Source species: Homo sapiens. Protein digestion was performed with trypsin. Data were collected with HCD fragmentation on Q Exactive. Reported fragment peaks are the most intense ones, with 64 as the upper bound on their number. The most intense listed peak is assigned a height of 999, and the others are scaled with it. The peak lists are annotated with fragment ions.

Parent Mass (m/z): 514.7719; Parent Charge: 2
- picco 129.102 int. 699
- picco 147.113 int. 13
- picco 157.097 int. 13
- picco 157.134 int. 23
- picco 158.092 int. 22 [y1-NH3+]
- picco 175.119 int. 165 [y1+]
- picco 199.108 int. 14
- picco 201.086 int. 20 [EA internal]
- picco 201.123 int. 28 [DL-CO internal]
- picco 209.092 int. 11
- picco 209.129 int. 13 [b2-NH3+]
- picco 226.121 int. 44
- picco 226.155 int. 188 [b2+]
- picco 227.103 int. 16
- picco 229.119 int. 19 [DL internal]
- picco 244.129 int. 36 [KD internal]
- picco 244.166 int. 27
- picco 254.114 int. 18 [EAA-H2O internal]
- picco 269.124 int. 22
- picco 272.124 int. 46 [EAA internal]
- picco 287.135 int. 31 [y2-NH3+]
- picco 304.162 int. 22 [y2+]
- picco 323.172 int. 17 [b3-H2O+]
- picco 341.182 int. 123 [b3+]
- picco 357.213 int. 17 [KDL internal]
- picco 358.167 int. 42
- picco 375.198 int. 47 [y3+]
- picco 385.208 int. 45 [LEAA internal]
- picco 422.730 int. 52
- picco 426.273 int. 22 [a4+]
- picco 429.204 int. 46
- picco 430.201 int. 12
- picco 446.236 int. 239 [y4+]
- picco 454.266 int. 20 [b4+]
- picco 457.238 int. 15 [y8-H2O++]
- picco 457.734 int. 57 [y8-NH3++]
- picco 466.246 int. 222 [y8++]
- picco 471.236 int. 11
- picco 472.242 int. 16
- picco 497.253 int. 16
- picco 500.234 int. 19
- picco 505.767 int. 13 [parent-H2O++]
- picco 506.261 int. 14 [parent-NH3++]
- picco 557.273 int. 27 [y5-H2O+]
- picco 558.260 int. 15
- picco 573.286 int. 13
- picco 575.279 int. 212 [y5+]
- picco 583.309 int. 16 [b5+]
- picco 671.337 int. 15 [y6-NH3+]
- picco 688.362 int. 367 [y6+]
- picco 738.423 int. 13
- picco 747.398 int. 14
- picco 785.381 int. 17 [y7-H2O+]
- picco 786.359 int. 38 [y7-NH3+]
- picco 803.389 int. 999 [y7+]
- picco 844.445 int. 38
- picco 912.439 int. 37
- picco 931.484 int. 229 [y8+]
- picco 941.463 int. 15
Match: PKDLEAAER
Est. probability: 99%
Next best: none
Modified residues: none; Mass error: -0.6 ppm; Matched intensity: 73%; Cleavages seen: 8 of 8; Protein: Lactase-like protein (LCTL, Q6UWM7); Observed mass: 1027.529 Da; Cleavage: one end was not made by the enzyme